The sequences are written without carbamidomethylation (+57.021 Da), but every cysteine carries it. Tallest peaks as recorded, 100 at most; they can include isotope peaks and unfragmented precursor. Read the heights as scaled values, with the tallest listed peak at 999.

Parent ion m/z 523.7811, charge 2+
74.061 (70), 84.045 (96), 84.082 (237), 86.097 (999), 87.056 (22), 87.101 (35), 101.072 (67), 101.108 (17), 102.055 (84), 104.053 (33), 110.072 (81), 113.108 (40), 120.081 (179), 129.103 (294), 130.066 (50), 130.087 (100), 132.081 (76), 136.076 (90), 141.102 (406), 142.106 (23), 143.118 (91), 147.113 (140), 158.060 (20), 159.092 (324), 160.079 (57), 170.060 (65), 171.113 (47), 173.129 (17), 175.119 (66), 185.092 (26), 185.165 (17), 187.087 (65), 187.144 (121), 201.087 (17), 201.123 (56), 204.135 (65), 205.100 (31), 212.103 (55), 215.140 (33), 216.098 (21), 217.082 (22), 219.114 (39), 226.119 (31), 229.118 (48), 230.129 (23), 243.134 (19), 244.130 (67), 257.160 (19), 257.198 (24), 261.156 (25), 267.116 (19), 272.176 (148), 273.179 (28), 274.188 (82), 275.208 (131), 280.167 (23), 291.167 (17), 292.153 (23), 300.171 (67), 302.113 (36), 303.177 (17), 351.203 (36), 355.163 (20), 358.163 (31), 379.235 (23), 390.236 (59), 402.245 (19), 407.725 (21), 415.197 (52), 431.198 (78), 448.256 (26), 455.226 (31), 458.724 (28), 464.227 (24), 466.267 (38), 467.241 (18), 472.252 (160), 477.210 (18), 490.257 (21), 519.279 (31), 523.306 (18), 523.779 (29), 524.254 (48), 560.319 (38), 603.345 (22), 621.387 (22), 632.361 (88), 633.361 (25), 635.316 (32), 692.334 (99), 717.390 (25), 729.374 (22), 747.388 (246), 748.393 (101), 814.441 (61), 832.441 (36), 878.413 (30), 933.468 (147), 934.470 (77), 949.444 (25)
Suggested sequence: IWDLEDKK [0.90]; LWDLEDKK [0.05]
Mass alone cannot separate the I and L versions.
Error: +3.1 ppm; Matched intensity: 51%; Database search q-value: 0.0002; Observed mass: 1045.548 Da; Residues whose order the peaks leave open: none
Annotation for the leading candidate: 84.05: imm E-H2O; 84.08: imm K-NH3; 86.10: imm L/I; 87.10: imm L/I isotope; 101.11: imm K; 102.06: imm E; 129.10: y1-H2O; 130.09: y1-NH3; 147.11: y1; 159.09: imm W; 257.20: y2-H2O; 272.18: a2; 273.18: a2 isotope; 275.21: y2; 300.17: b2; 358.16: internal-DLE; 390.24: y3; 415.20: b3; 458.72: y7-NH3++; 467.24: y7++; 519.28: y4; 523.78: precursor++; 632.36: y5; 633.36: y5 isotope; 729.37: y6-H2O; 747.39: y6; 748.39: y6 isotope; 933.47: y7; 934.47: y7 isotope

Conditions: The peptides result from digestion with trypsin. Tandem mass spectra were obtained by HCD.